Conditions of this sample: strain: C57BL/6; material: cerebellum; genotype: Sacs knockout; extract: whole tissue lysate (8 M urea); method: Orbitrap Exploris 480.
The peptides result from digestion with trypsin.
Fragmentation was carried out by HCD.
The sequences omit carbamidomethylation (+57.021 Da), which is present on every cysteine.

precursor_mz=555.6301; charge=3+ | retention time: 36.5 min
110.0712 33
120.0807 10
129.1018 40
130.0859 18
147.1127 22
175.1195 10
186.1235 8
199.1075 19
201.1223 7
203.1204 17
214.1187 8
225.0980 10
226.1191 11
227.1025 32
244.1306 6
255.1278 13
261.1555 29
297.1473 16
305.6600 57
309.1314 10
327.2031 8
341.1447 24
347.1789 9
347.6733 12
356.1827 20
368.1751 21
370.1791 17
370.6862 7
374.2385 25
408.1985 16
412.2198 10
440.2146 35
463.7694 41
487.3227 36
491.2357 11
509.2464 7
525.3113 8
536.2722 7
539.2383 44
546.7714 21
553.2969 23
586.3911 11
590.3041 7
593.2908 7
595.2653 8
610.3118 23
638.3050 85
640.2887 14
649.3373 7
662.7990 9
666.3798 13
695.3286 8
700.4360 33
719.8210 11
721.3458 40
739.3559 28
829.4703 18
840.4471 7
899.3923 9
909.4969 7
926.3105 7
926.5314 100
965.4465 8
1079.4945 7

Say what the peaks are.
147.1127 = y1, 261.1555 = y2, 374.2385 = y3, 487.3227 = y4, 586.3911 = y5, 700.4360 = y6, 829.4703 = y7, 926.5314 = y8, 463.7694 = y8^2, 368.1751 = b3, 539.2383 = b5, 638.3050 = b6, 739.3559 = b7, 370.1791 = b7^2, 965.4465 = b9, 1079.4945 = b10, 129.1018 = y1-18, 130.0859 = y1-17, 244.1306 = y2-17, 909.4969 = y8-17, 721.3458 = b7-18, 203.1204 = a2, 610.3118 = a6, 186.1235 = internal NV-28, 199.1075 = internal TP, 201.1223 = internal VT, 214.1187 = internal NV, 227.1025 = internal PE, 309.1314 = internal HGN, 327.2031 = internal NVI, 341.1447 = internal PEN, 408.1985 = internal VHGN, 412.2198 = internal NVTP, 440.2146 = internal PENV, 553.2969 = internal PENVI, 666.3798 = internal PENVIL, 110.0712 = immonium H

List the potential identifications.
MVHGNVTPENVILNK
Probability: 99%

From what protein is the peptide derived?
SCY1-like protein 2 (Scyl2, Q8CFE4, Mus musculus), residues 174 to 188.